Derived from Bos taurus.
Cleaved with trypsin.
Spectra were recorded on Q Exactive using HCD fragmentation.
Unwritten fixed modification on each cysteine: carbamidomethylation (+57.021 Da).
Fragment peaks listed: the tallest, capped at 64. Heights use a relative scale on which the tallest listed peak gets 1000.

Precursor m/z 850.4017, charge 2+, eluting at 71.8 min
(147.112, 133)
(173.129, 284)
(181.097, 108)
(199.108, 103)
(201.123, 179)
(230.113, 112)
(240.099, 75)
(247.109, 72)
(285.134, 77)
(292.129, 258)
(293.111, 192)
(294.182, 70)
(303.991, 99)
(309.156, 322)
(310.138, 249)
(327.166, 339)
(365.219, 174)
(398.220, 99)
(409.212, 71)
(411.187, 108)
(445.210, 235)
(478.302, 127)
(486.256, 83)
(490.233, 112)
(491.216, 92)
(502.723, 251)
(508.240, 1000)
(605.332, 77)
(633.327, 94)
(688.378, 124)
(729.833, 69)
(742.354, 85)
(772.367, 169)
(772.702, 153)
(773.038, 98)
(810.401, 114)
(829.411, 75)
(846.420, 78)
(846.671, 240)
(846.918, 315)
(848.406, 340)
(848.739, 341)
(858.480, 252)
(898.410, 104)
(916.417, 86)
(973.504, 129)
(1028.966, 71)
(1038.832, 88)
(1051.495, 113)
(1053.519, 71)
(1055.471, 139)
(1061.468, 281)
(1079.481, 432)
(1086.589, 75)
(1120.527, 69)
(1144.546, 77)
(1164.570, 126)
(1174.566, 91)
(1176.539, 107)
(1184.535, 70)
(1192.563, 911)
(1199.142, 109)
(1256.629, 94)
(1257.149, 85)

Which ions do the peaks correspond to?
310.138 y2+ +QY
411.187 y3+ +T
508.240 y4+ +P
285.134 b2+ +FH
398.220 b3+ +L
742.354 b6+ +SQE
916.417 b8+ +SS
1079.481 b9+ +Y
1192.563 b10+ +I
292.129 y2-H2O+
293.111 y2-NH3+
490.233 y4-H2O+
491.216 y4-NH3+
898.410 b8-H2O+
1061.468 b9-H2O+
1174.566 b10-H2O+
1164.570 a10+
309.156 int. PTQ-H2O
327.166 int. PTQ

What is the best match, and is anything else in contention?
FHLSQESSYIPTQY
Certainty: 0.99
Could also be: none

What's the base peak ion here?
At m/z 508.240: y4+, corresponding to the last 4 residues (PTQY), charge 1+.

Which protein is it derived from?
Delta(14)-sterol reductase LBR (LBR, A0AAA9TNW6), residues 176 to 189.

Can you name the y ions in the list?
y2, y3 and y4.